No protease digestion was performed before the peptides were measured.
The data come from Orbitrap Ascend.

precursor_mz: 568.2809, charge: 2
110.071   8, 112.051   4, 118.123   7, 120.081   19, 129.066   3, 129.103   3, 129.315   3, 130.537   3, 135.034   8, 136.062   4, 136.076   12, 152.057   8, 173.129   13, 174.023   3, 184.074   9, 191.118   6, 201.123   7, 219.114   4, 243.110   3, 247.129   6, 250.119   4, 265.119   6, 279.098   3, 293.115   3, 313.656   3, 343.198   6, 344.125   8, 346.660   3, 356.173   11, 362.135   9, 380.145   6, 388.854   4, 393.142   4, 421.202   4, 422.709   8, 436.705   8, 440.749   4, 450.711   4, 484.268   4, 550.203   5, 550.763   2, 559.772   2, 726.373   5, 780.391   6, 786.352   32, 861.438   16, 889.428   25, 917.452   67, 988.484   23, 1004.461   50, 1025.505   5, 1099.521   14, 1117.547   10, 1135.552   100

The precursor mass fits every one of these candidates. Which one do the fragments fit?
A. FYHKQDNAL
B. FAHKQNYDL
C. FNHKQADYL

The answer is B, FAHKQNYDL.

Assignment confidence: very high
Peaks accounted for: Imm-H at 110.07 | Imm-F at 120.08 | Imm-Y at 136.08 | a2 at 191.12 | b2 at 219.11 | int. QN at 243.11 | y2 at 247.13 | int. YD at 279.10 | b3 at 356.17 | int. NYD at 393.14 | b7-NH3²⁺ at 436.71 | y7-NH3²⁺ at 450.71 | b4 at 484.27 | prec-NH3²⁺ at 559.77 | b6 at 726.37 | y6 at 780.39 | a7 at 861.44 | b7 at 889.43 | y7 at 917.45 | y8 at 988.48 | b8 at 1004.46 | prec at 1135.55